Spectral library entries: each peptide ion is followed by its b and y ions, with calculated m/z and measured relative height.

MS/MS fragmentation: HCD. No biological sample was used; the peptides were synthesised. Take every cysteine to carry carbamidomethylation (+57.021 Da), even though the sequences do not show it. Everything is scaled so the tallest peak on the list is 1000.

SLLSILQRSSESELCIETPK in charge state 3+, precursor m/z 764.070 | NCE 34
    {832.401, 1000} y14(2+)
    {314.207, 916} b3
    {514.324, 900} b5
    {147.113, 520} y1
    {201.123, 506} b2
    {989.497, 276} y8
    {989.002, 248} y17(2+)
    {401.239, 221} b4
    {888.943, 191} y15(2+)

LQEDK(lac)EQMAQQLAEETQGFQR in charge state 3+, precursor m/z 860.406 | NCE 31
    {1065.486, 1000} b18(2+)
    {1065.496, 1000} y9
    {507.267, 643} y4
    {994.459, 636} y8
    {865.416, 623} y7
    {736.374, 610} y6
    {242.150, 501} b2
    {175.119, 449} y1
    {1178.580, 331} y10
    {943.437, 312} b7
    {686.336, 262} b5
    {635.326, 261} y5
    {1145.514, 258} b9
    {303.178, 232} y2
    {1074.477, 230} b8
    {1306.639, 221} y11
    {815.378, 198} b6
    {573.261, 164} b9(2+)
    {450.246, 159} y3
    {1047.500, 149} y17(2+)
    {371.193, 147} b3
    {537.742, 131} b8(2+)
    {701.319, 123} b11(2+)
    {486.219, 108} b4
    {757.861, 90} b12(2+)
    {408.193, 85} b6(2+)
    {637.290, 83} b10(2+)
    {1401.631, 83} b11
    {1273.573, 75} b10
    {472.222, 61} b7(2+)
    {368.690, 36} y6(2+)
    {1434.697, 33} y12
    {1505.734, 29} y13
    {1169.534, 27} y19(2+)
    {947.442, 27} y16(2+)
    {753.371, 18} y13(2+)
    {717.852, 14} y12(2+)
    {1514.716, 7} b12
    {1233.564, 3} y20(2+)
    {1636.775, 2} y14

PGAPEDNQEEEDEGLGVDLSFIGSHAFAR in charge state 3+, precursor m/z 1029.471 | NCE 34
    {175.119, 1000} y1
    {745.374, 675} y7
    {155.081, 577} b2
    {1203.564, 467} y22(2+)
    {1092.558, 410} y10
    {226.119, 403} b3
    {1320.670, 275} y12
    {1005.526, 263} y9
    {858.458, 224} y8
    {464.262, 193} y4
    {1476.759, 193} y14

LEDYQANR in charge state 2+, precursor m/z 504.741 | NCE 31
    {766.348, 1000} y6
    {895.390, 410} y7
    {651.321, 322} y5
    {243.134, 319} b2
    {488.258, 267} y4
    {175.119, 262} y1
    {360.199, 221} y3
    {358.161, 198} b3
    {289.162, 73} y2
    {326.164, 29} y5(2+)
    {521.224, 10} b4
    {649.283, 4} b5
    {448.199, 2} y7(2+)
    {834.363, 1} b7

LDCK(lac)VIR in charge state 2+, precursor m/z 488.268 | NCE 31
    {175.119, 1000} y1
    {587.388, 399} y4
    {387.271, 397} y3
    {288.203, 396} y2
    {229.118, 363} b2
    {389.149, 49} b3
    {862.445, 38} y6
    {295.136, 32} b4(2+)
    {747.418, 7} y5

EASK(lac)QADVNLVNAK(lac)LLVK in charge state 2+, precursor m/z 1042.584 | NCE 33
    {1183.741, 1000} y10
    {857.545, 1000} y7
    {1468.873, 796} y13
    {1397.836, 727} y12
    {956.614, 641} y8
    {672.465, 618} y5
    {472.349, 581} y4
    {359.265, 536} y3
    {1282.809, 492} y11
    {147.113, 466} y1
    {1069.698, 404} y9
    {246.181, 382} y2
    {743.503, 374} y6
    {201.087, 345} b2
    {1596.932, 268} y14
    {802.358, 191} b7
    {488.235, 165} b4
    {687.331, 155} b6
    {616.294, 124} b5
    {1128.553, 120} b10

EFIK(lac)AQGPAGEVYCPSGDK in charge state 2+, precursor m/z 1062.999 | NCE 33
    {503.246, 1000} y5
    {1336.584, 543} y13
    {277.118, 479} b2
    {147.113, 163} y1
    {590.318, 141} b4
    {1111.472, 106} y10
    {390.202, 87} b3
    {661.356, 77} b5
    {319.161, 59} y3

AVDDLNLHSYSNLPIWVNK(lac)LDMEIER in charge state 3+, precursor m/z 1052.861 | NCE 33
    {1219.599, 1000} y9
    {905.440, 580} y7
    {792.356, 575} y6
    {175.119, 545} y1
    {1442.691, 509} b13
    {1318.667, 497} y10
    {677.329, 466} y5
    {1504.746, 362} y11
    {1105.556, 328} y8
    {1329.607, 303} b12
    {1714.883, 229} y13
    {878.437, 197} b8
    {417.246, 181} y3
    {1128.532, 163} b10
    {1652.828, 162} b15
    {546.288, 159} y4
    {721.849, 136} b13(2+)
    {304.162, 131} y2
    {171.113, 125} b2
    {1617.830, 119} y12
    {965.469, 100} b9
    {1215.564, 74} b11
    {665.307, 73} b12(2+)
    {741.378, 71} b7
    {286.140, 66} b3

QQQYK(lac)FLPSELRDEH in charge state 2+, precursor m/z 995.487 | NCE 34
    {982.459, 1000} y8
    {1242.611, 386} y10
    {1095.543, 305} y9
    {1442.727, 189} y11
    {669.331, 158} y5
    {257.124, 154} b2
    {1605.791, 115} y12
    {1105.568, 98} b8
    {156.077, 91} y1
    {385.183, 89} b3
    {548.246, 81} b4
    {1192.600, 75} b9
    {1733.849, 59} y13
    {885.406, 51} y7
    {556.247, 45} y4
    {917.952, 44} b14(2+)
    {798.374, 43} y6
    {285.119, 40} y2
    {748.362, 25} b5
    {895.431, 20} b6
    {400.146, 17} y3
    {443.207, 8} y7(2+)

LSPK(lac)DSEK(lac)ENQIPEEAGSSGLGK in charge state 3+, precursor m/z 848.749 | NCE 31
    {1031.500, 1000} y11
    {516.254, 475} y11(2+)
    {498.292, 145} b4
    {605.325, 132} y7
    {829.394, 130} b7
    {805.405, 118} y9
    {298.176, 116} b3
    {676.362, 116} y8
    {201.123, 105} b2
    {934.448, 80} y10
    {700.831, 78} b11(2+)
    {204.134, 67} y2
    {461.272, 57} y5
    {1029.510, 50} b8
    {1158.552, 49} b9
    {548.304, 36} y6
    {1513.738, 35} b12
    {374.240, 35} y4
    {1144.584, 29} y12
    {515.259, 28} b8(2+)
    {1400.654, 28} b11
    {147.113, 25} y1
    {636.801, 25} b10(2+)
    {613.319, 24} b5
    {415.201, 23} b7(2+)
    {757.373, 23} b12(2+)
    {700.351, 22} b6
    {1272.595, 22} b10
    {403.206, 17} y9(2+)
    {1272.643, 14} y13
    {572.796, 6} y12(2+)
    {970.460, 5} b16(2+)
    {317.218, 4} y3
    {1199.566, 3} b22(2+)
    {1114.514, 1} b20(2+)

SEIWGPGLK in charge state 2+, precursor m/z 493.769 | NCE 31
    {217.082, 1000} b2
    {657.372, 891} y6
    {471.293, 663} y5
    {770.456, 455} y7
    {414.271, 269} y4
    {147.113, 161} y1
    {330.166, 128} b3
    {385.732, 52} y7(2+)
    {329.190, 39} y6(2+)
    {516.245, 38} b4
    {317.218, 28} y3
    {260.197, 22} y2
    {899.499, 7} y8
    {573.267, 6} b5

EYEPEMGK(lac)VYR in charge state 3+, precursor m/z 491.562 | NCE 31
    {175.119, 1000} y1
    {694.388, 935} y5
    {437.251, 875} y3
    {338.182, 599} y2
    {825.429, 267} y6
    {637.367, 225} y4
    {422.156, 160} b3
    {319.187, 156} y4(2+)
    {954.471, 147} y7
    {293.113, 144} b2
    {347.698, 109} y5(2+)
    {526.266, 105} y8(2+)
    {477.739, 67} y7(2+)
    {648.251, 58} b5
    {413.218, 42} y6(2+)
    {836.313, 37} b7
    {519.209, 12} b4
    {779.292, 11} b6

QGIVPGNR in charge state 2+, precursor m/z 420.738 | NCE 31
    {443.236, 1000} y4
    {175.119, 908} y1
    {542.305, 302} y5
    {299.171, 258} b3
    {222.122, 237} y4(2+)
    {346.183, 183} y3
    {186.087, 120} b2
    {655.389, 117} y6
    {712.410, 87} y7
    {552.314, 33} b6
    {398.240, 33} b4
    {356.709, 24} y7(2+)
    {666.357, 21} b7
    {271.656, 21} y5(2+)
    {289.162, 16} y2
    {328.198, 8} y6(2+)